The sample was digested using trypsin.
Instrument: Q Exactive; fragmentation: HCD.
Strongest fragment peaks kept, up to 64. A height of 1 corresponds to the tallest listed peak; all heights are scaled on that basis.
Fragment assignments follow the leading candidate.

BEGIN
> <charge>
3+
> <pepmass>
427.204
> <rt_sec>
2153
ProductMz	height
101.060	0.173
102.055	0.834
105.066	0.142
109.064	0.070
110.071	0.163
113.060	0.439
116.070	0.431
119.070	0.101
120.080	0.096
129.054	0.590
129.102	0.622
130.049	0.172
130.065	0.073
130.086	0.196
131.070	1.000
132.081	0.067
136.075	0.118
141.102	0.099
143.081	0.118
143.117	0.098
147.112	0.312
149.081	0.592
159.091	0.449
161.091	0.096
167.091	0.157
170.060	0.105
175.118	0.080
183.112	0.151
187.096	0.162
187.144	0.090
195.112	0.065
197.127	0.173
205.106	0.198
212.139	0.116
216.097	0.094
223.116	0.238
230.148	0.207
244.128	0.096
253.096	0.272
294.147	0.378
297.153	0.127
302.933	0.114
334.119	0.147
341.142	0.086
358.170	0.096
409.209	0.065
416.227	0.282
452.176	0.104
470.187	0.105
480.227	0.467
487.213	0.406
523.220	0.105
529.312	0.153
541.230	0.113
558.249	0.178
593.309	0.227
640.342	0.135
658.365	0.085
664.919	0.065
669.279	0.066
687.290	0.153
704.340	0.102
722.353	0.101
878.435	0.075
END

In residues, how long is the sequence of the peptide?
It has 10 residues.

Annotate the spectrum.
147.112  y1 +K
294.147  y2 +M[Oxidation]
480.227  y3 +W
593.309  y4 +I
722.353  y5 +E
244.128  b2 +KD
358.170  b3 +N
487.213  b4 +E
558.249  b5 +A
687.290  b6 +E
129.102  y1-H2O
130.086  y1-NH3
230.148  y2-CH4SO
416.227  y3-CH4SO
529.312  y4-CH4SO
704.340  y5-H2O
341.142  b3-NH3
470.187  b4-NH3
669.279  b6-H2O
102.055  immonium E
159.091  immonium W

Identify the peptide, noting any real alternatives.
KDNEAEIWM[Oxidation]K
ID confidence: secure

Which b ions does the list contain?
b2, b3, b4, b5 and b6.

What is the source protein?
Protein O-mannosyl-transferase TMTC3 (TMTC3, Q6ZXV5), residues 684 to 693.

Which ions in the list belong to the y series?
y1, y2, y3, y4 and y5.

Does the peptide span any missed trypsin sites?
Yes; the enzyme missed 1, after K1.